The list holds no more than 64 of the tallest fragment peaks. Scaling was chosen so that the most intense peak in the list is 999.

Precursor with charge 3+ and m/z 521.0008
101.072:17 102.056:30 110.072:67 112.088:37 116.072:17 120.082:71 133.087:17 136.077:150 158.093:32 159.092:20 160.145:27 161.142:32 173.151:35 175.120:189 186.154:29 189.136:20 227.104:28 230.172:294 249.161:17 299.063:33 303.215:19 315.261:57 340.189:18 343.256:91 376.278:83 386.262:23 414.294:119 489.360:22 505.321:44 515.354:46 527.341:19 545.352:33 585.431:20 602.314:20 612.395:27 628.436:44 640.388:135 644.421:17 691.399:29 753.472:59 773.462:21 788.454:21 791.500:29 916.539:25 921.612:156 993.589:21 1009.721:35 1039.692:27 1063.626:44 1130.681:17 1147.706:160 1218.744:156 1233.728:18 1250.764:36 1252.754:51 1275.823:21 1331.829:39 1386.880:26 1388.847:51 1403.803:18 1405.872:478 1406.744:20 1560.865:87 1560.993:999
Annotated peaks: 175.120 (y1 +R); 921.612 (y5); 1147.706 (y7 +PE); 1218.744 (y8 +A); 343.256 (b1 +(tmt)-I); 414.294 (b2 +A); 640.388 (b4 +PE); 753.472 (b5 +L); 916.539 (b6 +Y); 1386.880 (b8 +LK(tmt)); 158.093 (y1-NH3); 515.354 (y2-NH3); 628.436 (y3-NH3); 791.500 (y4-NH3); 1130.681 (y7-NH3); 315.261 (a1); 612.395 (a4); 1560.993 (prec); 340.189 (PEL internal); 102.056 (immonium E); 112.088 (immonium R-NH3); 136.077 (immonium Y); 230.172 (whole tag)
Ranking:
* (tmt)-IAPELYLK(tmt)R: 99%
Formula: C68[13C]8H127N15[15N]2O17
Calculated mass: 1559.9805 Da
Precursor error: +0.0 ppm
Protein: Lysine--tRNA ligase (lysS, Q0KCG3)
Protein positions: 243-251
Taxon: Cupriavidus necator

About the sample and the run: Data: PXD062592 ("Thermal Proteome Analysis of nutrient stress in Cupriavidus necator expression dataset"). Sample origin: Cupriavidus necator H16. Recorded for this sample: strain: H16; material: cells. Enzyme used for proteolysis: trypsin. Tandem mass spectra were obtained on Q Exactive. Note that fragments of known charge are reported as if singly charged.